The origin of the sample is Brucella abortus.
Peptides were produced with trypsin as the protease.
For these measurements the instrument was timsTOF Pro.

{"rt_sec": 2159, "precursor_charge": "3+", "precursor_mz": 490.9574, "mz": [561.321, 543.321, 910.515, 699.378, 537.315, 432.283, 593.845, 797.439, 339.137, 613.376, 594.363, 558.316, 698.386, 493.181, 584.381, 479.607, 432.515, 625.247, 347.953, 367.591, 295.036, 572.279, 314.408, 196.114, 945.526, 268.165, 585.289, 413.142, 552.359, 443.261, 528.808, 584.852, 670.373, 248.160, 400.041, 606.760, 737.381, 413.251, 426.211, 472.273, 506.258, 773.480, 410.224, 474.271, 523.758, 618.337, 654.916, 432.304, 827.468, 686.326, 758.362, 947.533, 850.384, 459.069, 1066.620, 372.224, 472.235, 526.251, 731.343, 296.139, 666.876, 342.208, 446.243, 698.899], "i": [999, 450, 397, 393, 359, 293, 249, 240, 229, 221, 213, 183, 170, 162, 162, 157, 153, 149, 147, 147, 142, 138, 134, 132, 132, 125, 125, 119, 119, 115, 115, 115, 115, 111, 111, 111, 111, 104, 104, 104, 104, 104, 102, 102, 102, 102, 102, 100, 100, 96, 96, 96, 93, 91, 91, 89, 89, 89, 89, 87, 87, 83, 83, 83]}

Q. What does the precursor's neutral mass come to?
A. First m/z − 1.00728, then × 3: 1469.850 Da.

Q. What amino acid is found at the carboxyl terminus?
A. K (lysine).

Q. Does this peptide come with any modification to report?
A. No modification to report.

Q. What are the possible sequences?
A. GQVLKGDVLEAITK [99%]

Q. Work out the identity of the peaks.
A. y2 248.160, y4 432.283, y10-NH3²⁺ 528.808, y10²⁺ 537.315, y5-H2O 543.321, y5 561.321, y11-H2O²⁺ 584.852, y11²⁺ 593.845, b7 698.386, y13-NH3²⁺ 698.899, y7 773.480, b8 797.439, y9 945.526

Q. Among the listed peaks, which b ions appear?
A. b7 and b8.